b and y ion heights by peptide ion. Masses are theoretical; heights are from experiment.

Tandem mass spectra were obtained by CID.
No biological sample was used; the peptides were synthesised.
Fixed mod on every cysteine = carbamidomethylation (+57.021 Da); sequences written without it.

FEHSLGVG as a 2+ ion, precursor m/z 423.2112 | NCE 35
[175.108,7] y2,
[385.695,100] b7^2+,
[414.177,32] b3,
[614.293,14] b5,
[671.315,32] b6,
[770.383,14] b7

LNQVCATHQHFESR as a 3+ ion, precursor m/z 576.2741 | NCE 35
[228.134,8] b2,
[262.151,7] y2,
[338.164,2] y5^2+,
[356.193,8] b3,
[391.194,1] y3,
[402.193,2] y6^2+,
[455.261,6] b4,
[470.723,8] y7^2+,
[521.247,15] y8^2+,
[526.751,10] b9^2+,
[556.765,15] y9^2+,
[595.280,3] b10^2+,
[636.781,100] y10^2+,
[668.814,2] b11^2+,
[675.321,2] y5,
[686.329,71] b6,
[733.336,16] b12^2+,
[750.344,80] y12^2+,
[803.379,2] y6,
[807.366,23] y13^2+,
[924.436,2] b8

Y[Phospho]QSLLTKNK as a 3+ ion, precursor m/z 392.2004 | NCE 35
[147.113,1] y1,
[245.653,2] y4^2+,
[261.156,8] y2,
[302.195,4] y5^2+,
[358.737,9] y6^2+,
[372.096,32] b2,
[402.253,100] y7^2+,
[457.723,30] b7^2+,
[459.128,5] b3,
[466.282,4] y8^2+,
[490.298,3] y4,
[603.382,5] y5

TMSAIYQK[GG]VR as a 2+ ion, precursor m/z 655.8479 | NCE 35
[233.095,6] b2,
[274.187,8] y2,
[320.127,5] b3,
[391.165,7] b4,
[404.227,6] y5^2+,
[460.769,10] y6^2+,
[496.288,3] y7^2+,
[504.249,12] b5,
[516.325,24] y3,
[539.804,55] y8^2+,
[568.792,2] b9^2+,
[605.324,6] y9^2+,
[644.384,32] y4,
[667.312,2] b6,
[795.371,4] b7,
[807.447,100] y5,
[920.531,25] y6,
[991.568,11] y7,
[1037.508,8] b8,
[1078.600,24] y8,
[1136.577,21] b9

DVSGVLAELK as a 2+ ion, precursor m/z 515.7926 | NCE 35
[215.103,24] b2,
[260.197,5] y2,
[302.135,6] b3,
[359.156,2] b4,
[389.239,9] y3,
[408.745,7] y8^2+,
[458.225,18] b5,
[460.277,17] y4,
[571.309,10] b6,
[573.361,30] y5,
[642.346,8] b7,
[672.429,5] y6,
[729.451,16] y7,
[771.388,4] b8,
[816.483,100] y8,
[884.472,5] b9

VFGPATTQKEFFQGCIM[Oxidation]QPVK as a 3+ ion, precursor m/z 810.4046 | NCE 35
[247.144,2] b2,
[304.166,2] b3,
[309.668,3] y5^2+,
[343.234,9] y3,
[401.218,1] b4,
[446.225,2] y7^2+,
[465.756,2] b9^2+,
[471.293,6] y4,
[472.255,8] b5,
[474.736,4] y8^2+,
[530.277,3] b10^2+,
[538.765,8] y9^2+,
[573.303,9] b6,
[603.811,4] b11^2+,
[612.299,13] y10^2+,
[618.328,28] y5,
[674.351,2] b7,
[677.346,8] b12^2+,
[685.833,11] y11^2+,
[731.412,18] y6,
[741.375,24] b13^2+,
[750.355,3] y12^2+,
[769.886,12] b14^2+,
[802.409,16] b8,
[814.402,2] y13^2+,
[849.901,7] b15^2+,
[878.431,11] y14^2+,
[891.443,15] y7,
[906.443,10] b16^2+,
[928.955,29] y15^2+,
[930.504,10] b9,
[948.464,56] y8,
[979.961,27] b17^2+,
[1014.998,5] y17^2+,
[1043.990,12] b18^2+,
[1059.547,11] b10,
[1063.524,35] y18^2+,
[1076.523,18] y9,
[1092.516,100] b19^2+,
[1142.050,22] b20^2+,
[1165.569,11] y20^2+,
[1206.615,8] b11,
[1223.591,8] y10,
[1353.684,6] b12,
[1370.660,2] y11,
[1481.742,1] b13,
[1538.764,1] b14

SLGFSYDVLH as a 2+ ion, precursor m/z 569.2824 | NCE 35
[201.123,19] b2,
[258.145,9] b3,
[269.161,1] y2,
[368.229,5] y3,
[405.213,14] b4,
[469.224,5] y8^2+,
[483.256,12] y4,
[492.245,37] b5,
[525.766,11] y9^2+,
[646.320,24] y5,
[655.309,4] b6,
[733.352,56] y6,
[770.336,4] b7,
[869.404,1] b8,
[880.420,10] y7,
[937.441,100] y8

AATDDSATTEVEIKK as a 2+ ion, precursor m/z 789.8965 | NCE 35
[275.208,15] y2,
[359.156,15] b4,
[388.292,23] y3,
[474.183,15] b5,
[509.793,8] y9^2+,
[517.334,31] y4,
[553.309,15] y10^2+,
[561.215,15] b6,
[610.822,23] y11^2+,
[616.403,31] y5,
[632.252,15] b7,
[668.336,31] y12^2+,
[716.844,15] b14^2+,
[718.859,100] y13^2+,
[733.300,23] b8,
[745.445,77] y6,
[754.378,69] y14^2+,
[846.493,46] y7,
[947.541,69] y8,
[1018.578,38] y9,
[1105.610,69] y10,
[1191.501,15] b12,
[1220.637,15] y11,
[1335.664,15] y12,
[1436.712,8] y13

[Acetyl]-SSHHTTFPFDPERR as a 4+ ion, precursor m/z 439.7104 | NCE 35
[166.114,6] y2^2+,
[175.119,2] y1,
[279.161,100] y4^2+,
[296.627,2] b5^2+,
[306.159,5] y7^3+,
[331.220,2] y2,
[347.151,4] b6^2+,
[355.182,1] y8^3+,
[388.865,1] y9^3+,
[410.209,1] y6^2+,
[420.685,3] b7^2+,
[422.547,1] y10^3+,
[458.735,20] y7^2+,
[468.234,1] y11^3+,
[491.200,2] b4,
[513.920,2] y12^3+,
[532.270,9] y8^2+,
[542.746,11] b9^2+,
[557.315,2] y4,
[582.793,9] y9^2+,
[592.247,6] b5,
[600.259,52] b10^2+,
[633.317,2] y10^2+,
[693.295,3] b6,
[701.847,1] y11^2+,
[840.363,4] b7

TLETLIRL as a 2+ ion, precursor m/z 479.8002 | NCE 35
[215.139,39] b2,
[257.689,2] y4^2+,
[288.203,19] y2,
[344.182,13] b3,
[372.734,4] y6^2+,
[401.287,42] y3,
[414.253,59] b7^2+,
[429.276,4] y7^2+,
[445.229,7] b4,
[514.371,12] y4,
[558.313,15] b5,
[615.419,32] y5,
[671.397,7] b6,
[744.461,100] y6,
[827.499,15] b7

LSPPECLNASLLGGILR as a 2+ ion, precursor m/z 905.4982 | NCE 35
[515.330,2] y5,
[628.414,2] y6,
[797.386,1] b7,
[805.440,100] y15^2+,
[828.530,2] y8,
[848.956,3] y16^2+,
[1013.610,3] y10,
[1126.694,1] y11,
[1286.725,2] y12,
[1295.666,1] b12,
[1512.820,3] y14

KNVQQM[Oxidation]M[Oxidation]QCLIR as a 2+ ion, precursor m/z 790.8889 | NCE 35
[561.318,15] y4,
[726.841,100] y11^2+,
[745.366,15] b6,
[983.447,15] y7,
[1111.506,15] y8,
[1239.564,15] y9,
[1338.633,8] y10,
[1406.659,15] b11